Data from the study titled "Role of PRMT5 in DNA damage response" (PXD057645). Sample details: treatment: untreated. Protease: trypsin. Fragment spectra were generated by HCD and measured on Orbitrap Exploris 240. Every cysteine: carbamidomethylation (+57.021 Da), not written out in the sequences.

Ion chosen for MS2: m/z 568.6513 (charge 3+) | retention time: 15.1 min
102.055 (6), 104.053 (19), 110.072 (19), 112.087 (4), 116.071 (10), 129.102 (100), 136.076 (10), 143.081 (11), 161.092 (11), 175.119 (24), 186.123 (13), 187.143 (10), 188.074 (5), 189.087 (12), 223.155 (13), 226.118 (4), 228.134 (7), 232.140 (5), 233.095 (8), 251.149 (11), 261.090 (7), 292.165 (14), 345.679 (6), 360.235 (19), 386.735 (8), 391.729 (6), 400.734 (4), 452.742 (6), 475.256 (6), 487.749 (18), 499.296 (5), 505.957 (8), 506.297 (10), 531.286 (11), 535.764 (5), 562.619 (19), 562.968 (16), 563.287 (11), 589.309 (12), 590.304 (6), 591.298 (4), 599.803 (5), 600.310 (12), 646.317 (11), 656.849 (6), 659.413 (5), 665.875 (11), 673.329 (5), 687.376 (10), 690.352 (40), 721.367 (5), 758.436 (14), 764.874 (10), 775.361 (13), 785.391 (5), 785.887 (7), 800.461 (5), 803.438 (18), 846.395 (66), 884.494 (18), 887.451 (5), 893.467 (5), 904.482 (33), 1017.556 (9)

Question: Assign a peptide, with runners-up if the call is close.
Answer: STGKANKITITNDKGR [0.99]

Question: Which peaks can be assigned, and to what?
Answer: 112.09 (imm. R-NH3), 161.09 (a2), 175.12 (y1), 189.09 (b2), 232.14 (y2), 345.68 (y6++), 360.24 (y3), 391.73 (b8-H2O++), 400.73 (b8++), 452.74 (y8++), 475.26 (y4), 505.96 (y14+++), 562.97 (parent-NH3+++), 589.31 (y5), 665.88 (y12++), 673.33 (y6-NH3), 687.38 (b7), 690.35 (y6), 758.44 (y14++), 800.46 (b8), 803.44 (y7), 887.45 (y8-NH3), 904.48 (y8), 1017.56 (y9)